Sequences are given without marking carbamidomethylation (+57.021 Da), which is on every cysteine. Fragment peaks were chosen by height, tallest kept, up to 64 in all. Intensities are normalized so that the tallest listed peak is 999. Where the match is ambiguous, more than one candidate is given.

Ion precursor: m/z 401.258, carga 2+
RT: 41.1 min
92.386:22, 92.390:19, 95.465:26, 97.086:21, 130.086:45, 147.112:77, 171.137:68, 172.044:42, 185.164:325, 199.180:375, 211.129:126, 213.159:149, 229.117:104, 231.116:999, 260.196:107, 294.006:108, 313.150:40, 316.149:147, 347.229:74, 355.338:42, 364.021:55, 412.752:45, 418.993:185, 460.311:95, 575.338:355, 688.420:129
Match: LLDLSLK, 99%
Calculated monoisotopic mass: 800.5008 Da
Matched intensity: 37%
Cleavages seen: 6 of 6
Precursor neutral mass: 800.501 Da
Ions assigned: a(2) at 199.180, y(5) at 575.338, int(DLS) at 316.149, y(6) at 688.420, y(2) at 260.196, y(4) at 460.311, y(1) at 147.112, y(3) at 347.229, y(1)-17 at 130.086

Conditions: Protein digestion was performed with trypsin. Instrument used: Orbitrap Fusion Lumos. Fragmentation used: HCD.